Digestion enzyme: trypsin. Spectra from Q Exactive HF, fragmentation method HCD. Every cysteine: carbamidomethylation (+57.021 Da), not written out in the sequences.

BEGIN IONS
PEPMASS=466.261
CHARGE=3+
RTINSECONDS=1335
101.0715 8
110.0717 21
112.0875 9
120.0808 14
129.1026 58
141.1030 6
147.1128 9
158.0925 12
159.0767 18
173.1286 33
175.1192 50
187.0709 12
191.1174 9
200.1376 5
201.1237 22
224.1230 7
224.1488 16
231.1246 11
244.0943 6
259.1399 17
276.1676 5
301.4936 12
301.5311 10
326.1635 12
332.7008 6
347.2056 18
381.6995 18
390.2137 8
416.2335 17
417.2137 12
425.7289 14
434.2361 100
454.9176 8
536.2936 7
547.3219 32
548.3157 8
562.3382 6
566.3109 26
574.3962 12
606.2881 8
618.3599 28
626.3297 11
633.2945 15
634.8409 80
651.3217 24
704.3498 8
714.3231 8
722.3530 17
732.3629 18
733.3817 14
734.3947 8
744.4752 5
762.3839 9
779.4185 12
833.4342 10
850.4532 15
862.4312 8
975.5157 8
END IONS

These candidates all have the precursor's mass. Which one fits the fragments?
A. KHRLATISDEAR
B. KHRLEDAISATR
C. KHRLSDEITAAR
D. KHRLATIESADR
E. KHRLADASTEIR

Candidate B. Matched b and y ion counts: 5 for A, 16 for B, 5 for C, 5 for D and 5 for E.

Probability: 99%
Ions assigned: [(434.24, "y4"), (634.84, "y11++"), (175.12, "y1"), (173.13, "internal-IS-CO"), (547.32, "y5"), (618.36, "y6"), (566.31, "y10++"), (201.12, "internal-IS"), (110.07, "immonium H"), (381.70, "b6-NH3++"), (159.08, "internal-SA"), (347.21, "y3"), (259.14, "y2-NH3"), (850.45, "b7"), (733.38, "y7"), (425.73, "b7++"), (417.21, "y4-NH3"), (779.42, "b6"), (187.07, "internal-DA"), (158.09, "y1-NH3"), (626.33, "y11-NH3++"), (833.43, "b7-NH3"), (112.09, "immonium R-NH3"), (762.38, "b6-NH3"), (862.43, "y8"), (390.21, "b6++"), (975.52, "y9"), (536.29, "internal-HRLE"), (332.70, "b5++"), (276.17, "y2")]